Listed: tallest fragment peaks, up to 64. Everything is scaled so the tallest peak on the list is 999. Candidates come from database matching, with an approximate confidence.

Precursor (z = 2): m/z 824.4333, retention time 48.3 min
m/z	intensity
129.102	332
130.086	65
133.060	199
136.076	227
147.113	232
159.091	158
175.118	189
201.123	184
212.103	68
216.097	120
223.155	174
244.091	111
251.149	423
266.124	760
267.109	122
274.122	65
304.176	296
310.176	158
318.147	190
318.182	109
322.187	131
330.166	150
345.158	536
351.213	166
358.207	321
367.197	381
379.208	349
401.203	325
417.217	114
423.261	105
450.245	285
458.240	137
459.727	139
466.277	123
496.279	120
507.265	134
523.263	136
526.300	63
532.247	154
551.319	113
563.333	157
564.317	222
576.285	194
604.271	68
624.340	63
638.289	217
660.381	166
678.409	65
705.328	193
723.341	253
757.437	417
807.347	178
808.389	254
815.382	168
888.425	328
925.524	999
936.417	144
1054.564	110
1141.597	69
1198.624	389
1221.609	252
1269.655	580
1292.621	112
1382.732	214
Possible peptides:
* AGHLAGSEPAPPPPPPR, probability 99%
Mass error: -0.5 ppm
Matched intensity: 43%
Source protein: Catenin delta-2 (Ctnnd2, O35927)
Precursor neutral mass: 1646.852 Da
Stretches of unproven order: A1-H3, P9-A10
Matched peaks:
mz,ion
925.524,y9
266.124,b3
1269.655,y13
757.437,y7
1198.624,y12
379.208,b4
450.245,b5
723.341,b8
1382.732,y14
576.285,b7-18
705.328,b8-18
175.118,y1
660.381,y6
351.213,y3-18
563.333,y5
507.265,b6
322.187,internal HLA
466.277,y4
216.097,internal AGS
1054.564,y10
1141.597,y11

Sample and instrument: Derived from Mus musculus. Sample details: genotype: wild type. The proteins were cleaved with trypsin. The measurements used Q Exactive Plus as the mass spectrometer and HCD for fragmentation.